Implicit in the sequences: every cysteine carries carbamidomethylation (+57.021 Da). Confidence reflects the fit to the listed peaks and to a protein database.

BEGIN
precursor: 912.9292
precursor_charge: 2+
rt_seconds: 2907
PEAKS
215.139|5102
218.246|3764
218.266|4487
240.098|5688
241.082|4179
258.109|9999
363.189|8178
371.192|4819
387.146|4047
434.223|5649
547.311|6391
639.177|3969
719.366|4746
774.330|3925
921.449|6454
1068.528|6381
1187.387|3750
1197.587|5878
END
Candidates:
  LEQEEGAFTTGDLASEK 90%
Mods: none
Calculated mass: 1823.8425 Da
Precursor error: +0.7 ppm
Cleavages seen: 7 of 16
Species: Aspergillus fumigatus
Measured neutral mass: 1823.844 Da
Identified fragments:
* 215.139 = a2
* 240.098 = int(EQ-H2O)
* 258.109 = int(EQ)
* 363.189 = y3
* 371.192 = b3
* 434.223 = y4
* 547.311 = y5
* 719.366 = y7
* 921.449 = y9
* 1068.528 = y10

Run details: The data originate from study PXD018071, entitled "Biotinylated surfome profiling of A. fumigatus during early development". The origin of the sample is Aspergillus fumigatus CEA10. Sample details: strain: CEA10; extract: SDS buffer extract. Digestion protease: trypsin. MS instrument: Q Exactive HF.